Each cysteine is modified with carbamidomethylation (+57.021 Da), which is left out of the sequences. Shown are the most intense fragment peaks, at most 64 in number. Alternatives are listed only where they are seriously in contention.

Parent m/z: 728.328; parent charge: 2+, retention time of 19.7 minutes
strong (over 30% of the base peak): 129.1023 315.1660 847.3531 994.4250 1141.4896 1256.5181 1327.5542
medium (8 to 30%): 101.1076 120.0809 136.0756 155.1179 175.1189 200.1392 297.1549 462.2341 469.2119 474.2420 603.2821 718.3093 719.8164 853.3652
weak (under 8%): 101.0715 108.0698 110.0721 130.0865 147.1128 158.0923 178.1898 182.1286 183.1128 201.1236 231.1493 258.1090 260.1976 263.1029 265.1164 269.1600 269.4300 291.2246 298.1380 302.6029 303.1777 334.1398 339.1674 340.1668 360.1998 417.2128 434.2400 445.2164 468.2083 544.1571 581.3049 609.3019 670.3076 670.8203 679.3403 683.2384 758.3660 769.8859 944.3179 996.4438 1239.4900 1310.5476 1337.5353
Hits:
* KADFFEDENGQR, high
Modified residues: none; Formula: C62H90N18O23; Monoisotopic mass: 1454.6426 Da; Matched intensity: 70%; Bonds covered: 11 of 11; Protein match: Fatty acid CoA ligase Acsl3 (ACSL3, O95573); Residues whose order the peaks leave open: none
Peaks accounted for:
101.07: Q immonium
101.11: a1
120.08: F immonium
158.09: y1-NH3
175.12: y1
182.13: b2-H2O
183.11: b2-NH3
200.14: b2
263.10: internal-DF
297.15: b3-H2O
298.14: b3-NH3
303.18: y2
315.17: b3
334.14: internal-ADF
360.20: y3
434.24: a4
462.23: b4
474.24: y4
581.30: a5
603.28: y5
609.30: b5
718.31: y6
719.82: precursor-NH3(2+)
847.35: y7
853.37: b7
994.43: y8
1141.49: y9
1239.49: y10-NH3
1256.52: y10
1327.55: y11

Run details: Sample: Homo sapiens. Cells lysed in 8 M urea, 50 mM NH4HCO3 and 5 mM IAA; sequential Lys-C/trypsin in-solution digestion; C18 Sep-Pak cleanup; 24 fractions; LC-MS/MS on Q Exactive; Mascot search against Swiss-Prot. Experimental condition: run type: fraction series; strain: Hep3B; material: cells; health: hepatocellular carcinoma; method: Q Exactive, data-dependent LC-MS/MS; fraction: fraction 17. The spectra were recorded with HCD fragmentation.